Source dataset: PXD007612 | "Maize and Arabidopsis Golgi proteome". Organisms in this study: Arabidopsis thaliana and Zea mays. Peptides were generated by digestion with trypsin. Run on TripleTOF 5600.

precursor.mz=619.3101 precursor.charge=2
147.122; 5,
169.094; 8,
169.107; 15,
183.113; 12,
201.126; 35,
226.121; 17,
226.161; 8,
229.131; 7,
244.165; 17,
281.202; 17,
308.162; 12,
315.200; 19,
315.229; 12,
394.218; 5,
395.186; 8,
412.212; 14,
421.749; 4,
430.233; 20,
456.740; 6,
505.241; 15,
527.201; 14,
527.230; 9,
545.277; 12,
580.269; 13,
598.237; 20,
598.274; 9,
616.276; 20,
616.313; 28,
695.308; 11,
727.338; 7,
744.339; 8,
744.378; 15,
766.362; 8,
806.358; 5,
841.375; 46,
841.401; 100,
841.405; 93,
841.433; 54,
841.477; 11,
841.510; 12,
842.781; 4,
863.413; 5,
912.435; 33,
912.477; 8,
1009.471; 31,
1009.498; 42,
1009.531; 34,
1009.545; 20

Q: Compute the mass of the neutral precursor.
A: Evaluating 2 × (m/z − 1.00728) gives 1236.606 Da.

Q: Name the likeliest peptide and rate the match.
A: EVPAPQADDAPK
Conf.: 0.99
Other contenders: n/a

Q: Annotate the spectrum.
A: 201.13 a2, 244.17 y2, 308.16 b3-H2O, 315.20 y3, 412.21 y4-H2O, 430.23 y4, 456.74 y9++, 505.24 y10++, 527.20 int(PQADD), 527.23 y5-H2O, 545.28 y5, 580.27 int(PAPQAD), 598.27 y6-H2O, 616.28 y6, 727.34 y7-NH3, 744.34 y7, 841.41 y8, 912.44 y9, 1009.50 y10

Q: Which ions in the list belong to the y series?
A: y2, y3, y4, y5, y6, y7, y8, y9 and y10.